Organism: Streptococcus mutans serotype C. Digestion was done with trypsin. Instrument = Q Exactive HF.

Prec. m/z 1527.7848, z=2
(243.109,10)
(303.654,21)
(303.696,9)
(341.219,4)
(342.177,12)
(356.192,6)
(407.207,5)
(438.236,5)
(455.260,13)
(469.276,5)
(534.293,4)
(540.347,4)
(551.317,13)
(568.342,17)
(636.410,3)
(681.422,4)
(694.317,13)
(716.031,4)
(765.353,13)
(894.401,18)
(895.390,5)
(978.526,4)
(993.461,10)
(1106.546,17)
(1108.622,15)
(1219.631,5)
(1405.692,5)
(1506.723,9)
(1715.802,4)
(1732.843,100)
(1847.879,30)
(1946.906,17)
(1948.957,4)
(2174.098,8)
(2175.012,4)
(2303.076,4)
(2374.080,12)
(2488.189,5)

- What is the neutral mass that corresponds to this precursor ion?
  Evaluating 2 × (m/z − 1.00728) gives 3053.555 Da.

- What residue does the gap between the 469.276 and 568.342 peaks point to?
  The gap amounts to 99.066; the matching residue is valine (V) at residue mass 99.068.

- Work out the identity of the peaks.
  407.207  y3
694.317  y6
765.353  y7
894.401  y8
993.461  y9
1106.546  y10
1219.631  y11
1405.692  y13
1506.723  y14
1732.843  y16
1847.879  y17
1946.906  y18
2174.098  y20
2303.076  y21
341.219  b3
469.276  b4
568.342  b5
681.422  b6
1108.622  b10
1715.802  y16-NH3
551.317  b5-NH3
978.526  b9-NH3
540.347  a5
243.109  int. NQ
342.177  int. NQV
356.192  int. LNQ
455.260  int. LNQV

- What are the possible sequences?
  LLNQVIAENLVDPETGEILVEAGTEMTR
ID confidence: near certain

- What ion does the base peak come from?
  The ion y16 gives the peak at m/z 1732.843; it corresponds to the last 16 residues (PETGEILVEAGTEMTR), charge 1+.